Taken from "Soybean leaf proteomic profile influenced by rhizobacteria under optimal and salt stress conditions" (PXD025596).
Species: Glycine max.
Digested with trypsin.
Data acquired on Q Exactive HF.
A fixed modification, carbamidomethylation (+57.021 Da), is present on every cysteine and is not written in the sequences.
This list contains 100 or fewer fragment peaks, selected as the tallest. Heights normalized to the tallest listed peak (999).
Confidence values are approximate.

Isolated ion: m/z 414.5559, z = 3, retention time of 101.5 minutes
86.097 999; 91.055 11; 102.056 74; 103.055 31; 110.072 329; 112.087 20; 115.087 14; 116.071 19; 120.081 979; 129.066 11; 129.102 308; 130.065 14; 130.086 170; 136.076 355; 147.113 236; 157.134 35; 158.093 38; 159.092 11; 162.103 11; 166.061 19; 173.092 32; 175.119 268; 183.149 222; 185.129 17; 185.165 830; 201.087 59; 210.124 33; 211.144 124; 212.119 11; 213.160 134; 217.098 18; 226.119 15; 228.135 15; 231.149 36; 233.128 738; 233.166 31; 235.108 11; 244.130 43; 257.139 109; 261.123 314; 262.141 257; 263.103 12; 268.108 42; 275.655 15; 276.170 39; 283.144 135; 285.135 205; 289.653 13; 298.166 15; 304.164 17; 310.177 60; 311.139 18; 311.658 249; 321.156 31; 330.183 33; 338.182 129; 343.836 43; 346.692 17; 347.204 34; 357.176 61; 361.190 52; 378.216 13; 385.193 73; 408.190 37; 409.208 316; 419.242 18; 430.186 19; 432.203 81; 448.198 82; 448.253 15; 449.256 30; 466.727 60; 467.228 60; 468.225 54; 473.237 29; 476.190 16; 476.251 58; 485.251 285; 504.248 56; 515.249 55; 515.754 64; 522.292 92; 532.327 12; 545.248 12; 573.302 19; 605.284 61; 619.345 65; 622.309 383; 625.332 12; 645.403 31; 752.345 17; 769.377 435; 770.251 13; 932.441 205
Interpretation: VLPYFHFYR
Match confidence: good
Mods: none; Elemental formula: C64H84N14O12; Theoretical neutral mass: 1240.6393 Da; Backbone bonds with an ion: 7 of 8; Precursor neutral mass: 1240.646 Da; Order not fixed by the main ion series: V1-L2
Fragment ions:
175.12,y1
338.18,y2
485.25,y3
622.31,y4
311.66,y4++
769.38,y5
385.19,y5++
932.44,y6
466.73,y6++
515.25,y7++
343.84,y7+++
213.16,b2
158.09,y1-NH3
321.16,y2-NH3
468.23,y3-NH3
605.28,y4-NH3
752.35,y5-NH3
185.17,a2
183.15,int. LP-CO
211.14,int. LP
233.13,int. PY-CO
257.14,int. FH-CO
261.12,int. PY
283.14,int. YF-CO
285.14,int. FH
311.14,int. YF
408.19,int. PYF
432.20,int. FHF
448.20,int. YFH
545.25,int. PYFH
86.10,imm(L/I)
110.07,imm(H)
112.09,imm(R-NH3)
120.08,imm(F)
136.08,imm(Y)
467.23,y6++ iso1
515.75,y7++ iso1